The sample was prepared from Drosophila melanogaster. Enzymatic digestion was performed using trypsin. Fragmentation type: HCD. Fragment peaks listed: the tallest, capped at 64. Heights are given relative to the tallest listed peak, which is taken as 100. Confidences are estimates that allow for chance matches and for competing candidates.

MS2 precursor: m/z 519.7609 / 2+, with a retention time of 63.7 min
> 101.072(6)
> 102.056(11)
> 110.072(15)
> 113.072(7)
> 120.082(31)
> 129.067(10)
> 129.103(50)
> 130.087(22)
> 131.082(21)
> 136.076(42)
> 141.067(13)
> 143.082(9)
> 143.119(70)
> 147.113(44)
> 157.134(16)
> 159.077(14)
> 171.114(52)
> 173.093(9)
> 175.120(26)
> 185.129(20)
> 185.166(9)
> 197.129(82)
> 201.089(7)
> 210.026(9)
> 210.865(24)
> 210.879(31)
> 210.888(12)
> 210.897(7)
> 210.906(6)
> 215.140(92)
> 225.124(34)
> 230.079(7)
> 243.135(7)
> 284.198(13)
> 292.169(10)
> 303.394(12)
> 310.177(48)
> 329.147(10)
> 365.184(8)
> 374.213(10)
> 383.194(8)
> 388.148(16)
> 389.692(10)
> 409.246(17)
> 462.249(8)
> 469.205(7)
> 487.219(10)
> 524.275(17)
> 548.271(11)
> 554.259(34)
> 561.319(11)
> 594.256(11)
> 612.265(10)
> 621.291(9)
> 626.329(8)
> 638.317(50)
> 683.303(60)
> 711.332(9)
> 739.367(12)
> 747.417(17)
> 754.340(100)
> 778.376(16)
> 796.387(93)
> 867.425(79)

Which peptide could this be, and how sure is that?
  ELGTNDVYK | very high

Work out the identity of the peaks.
102.056 a1 | 129.103 y1-H2O | 130.087 y1-NH3 | 136.076 imm Y | 147.113 y1 | 215.140 a2 | 225.124 b2-H2O | 243.135 b2 | 292.169 y2-H2O | 310.177 y2 | 329.147 NDV internal | 383.194 b4-H2O | 388.148 GTND internal | 389.692 y7-H2O^2 | 409.246 y3 | 524.275 y4 | 612.265 b6-H2O | 621.291 y5-NH3 | 638.317 y5 | 711.332 b7-H2O | 739.367 y6 | 778.376 y7-H2O | 796.387 y7

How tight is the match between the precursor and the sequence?
The expected m/z is 519.7587, making the error +4.1 ppm.

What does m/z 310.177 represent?
That's y2 at m/z 310.177, in other words the last 2 residues (YK), charge 1+.

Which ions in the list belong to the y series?
y1, y2, y3, y4, y5, y6 and y7.

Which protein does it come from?
Fatty acid synthase (FASN1, B7Z001), residues 1117 to 1125; the same sequence is also encoded elsewhere (other genes: 1).